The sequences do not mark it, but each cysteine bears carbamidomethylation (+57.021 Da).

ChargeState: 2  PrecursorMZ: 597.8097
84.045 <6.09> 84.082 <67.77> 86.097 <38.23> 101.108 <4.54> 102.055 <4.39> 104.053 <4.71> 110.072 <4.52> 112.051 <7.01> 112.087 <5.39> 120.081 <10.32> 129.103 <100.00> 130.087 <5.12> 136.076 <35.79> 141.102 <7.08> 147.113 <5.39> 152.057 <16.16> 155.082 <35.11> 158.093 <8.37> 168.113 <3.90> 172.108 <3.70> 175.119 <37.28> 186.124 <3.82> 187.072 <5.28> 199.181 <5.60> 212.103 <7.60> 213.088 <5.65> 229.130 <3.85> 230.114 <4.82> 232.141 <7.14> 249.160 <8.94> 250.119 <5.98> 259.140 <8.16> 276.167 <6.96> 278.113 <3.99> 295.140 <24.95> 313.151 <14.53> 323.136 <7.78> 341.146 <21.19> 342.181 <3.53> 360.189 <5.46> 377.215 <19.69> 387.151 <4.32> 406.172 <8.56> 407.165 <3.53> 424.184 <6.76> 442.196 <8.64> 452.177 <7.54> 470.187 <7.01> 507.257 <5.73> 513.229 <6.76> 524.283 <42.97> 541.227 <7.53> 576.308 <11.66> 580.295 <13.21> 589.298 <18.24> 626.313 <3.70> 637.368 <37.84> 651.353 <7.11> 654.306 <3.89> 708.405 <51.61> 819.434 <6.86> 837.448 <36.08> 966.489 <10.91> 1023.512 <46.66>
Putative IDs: {"[Carbamyl]-KGEEALFTTR": 0.99}
Formula: C51H83N15O18 | Share of listed intensity explained: 58% | Cleavages seen: 9 of 9 | Source protein: Translocation protein SEC62 (SEC62, Q99442) | Residues: 66-75 | Species: Homo sapiens
Peak annotations: 84.045 immonium E-H2O | 84.082 immonium K-NH3 | 86.097 immonium L/I | 101.108 immonium K | 102.055 immonium E | 112.087 immonium R-NH3 | 120.081 immonium F | 158.093 y1-NH3 | 172.108 b1 | 175.119 y1 | 187.072 int. GE | 212.103 b2-NH3 | 229.130 b2 | 259.140 y2-NH3 | 276.167 y2 | 341.146 b3-NH3 | 360.189 y3-NH3 | 377.215 y3 | 387.151 int. GEEA | 470.187 b4-NH3 | 507.257 y4-NH3 | 524.283 y4 | 541.227 b5-NH3 | 589.298 precursor-NH3++ | 637.368 y5 | 654.306 b6-NH3 | 708.405 y6 | 819.434 y7-H2O | 837.448 y7 | 966.489 y8 | 1023.512 y9

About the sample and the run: This sample is of Homo sapiens origin. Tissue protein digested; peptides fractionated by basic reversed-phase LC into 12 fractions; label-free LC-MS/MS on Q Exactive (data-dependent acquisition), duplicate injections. Conditions of this sample: material: lung tissue; clinical group: lung squamous cell carcinoma tumor; method: label-free LC-MS/MS, Q Exactive, basic reversed-phase fractionation; fraction: bRPLC fraction 04. The digestion used trypsin. Note that fragmentation was by HCD.